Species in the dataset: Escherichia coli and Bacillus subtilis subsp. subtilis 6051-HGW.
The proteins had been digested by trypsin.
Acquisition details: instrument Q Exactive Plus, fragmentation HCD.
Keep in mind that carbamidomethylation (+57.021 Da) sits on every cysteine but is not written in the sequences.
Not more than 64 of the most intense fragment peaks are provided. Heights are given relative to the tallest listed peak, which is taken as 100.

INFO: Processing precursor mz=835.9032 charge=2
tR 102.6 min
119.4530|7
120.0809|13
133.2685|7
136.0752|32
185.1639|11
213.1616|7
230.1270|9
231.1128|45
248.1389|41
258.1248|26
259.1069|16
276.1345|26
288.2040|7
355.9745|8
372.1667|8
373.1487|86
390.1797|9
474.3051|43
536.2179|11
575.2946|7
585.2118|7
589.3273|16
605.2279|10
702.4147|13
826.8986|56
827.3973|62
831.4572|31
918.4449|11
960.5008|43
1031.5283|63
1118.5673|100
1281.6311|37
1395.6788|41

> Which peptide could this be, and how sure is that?
  QFNYSAEELDSVIR	confident

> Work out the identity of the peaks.
120.0809: imm F | 136.0752: imm Y | 185.1639: internal VI-CO | 213.1616: internal VI | 248.1389: a2 | 258.1248: b2-H2O | 259.1069: b2-NH3 | 276.1345: b2 | 288.2040: y2 | 372.1667: b3-H2O | 373.1487: b3-NH3 | 390.1797: b3 | 474.3051: y4 | 536.2179: b4-NH3 | 589.3273: y5 | 702.4147: y6 | 826.8986: prec-H2O^2 | 827.3973: prec-NH3^2 | 831.4572: y7 | 960.5008: y8 | 1031.5283: y9 | 1118.5673: y10 | 1281.6311: y11 | 1395.6788: y12

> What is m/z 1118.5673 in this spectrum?
The ion y10 gives the peak at m/z 1118.5673; it corresponds to the last 10 residues (SAEELDSVIR), charge 1+.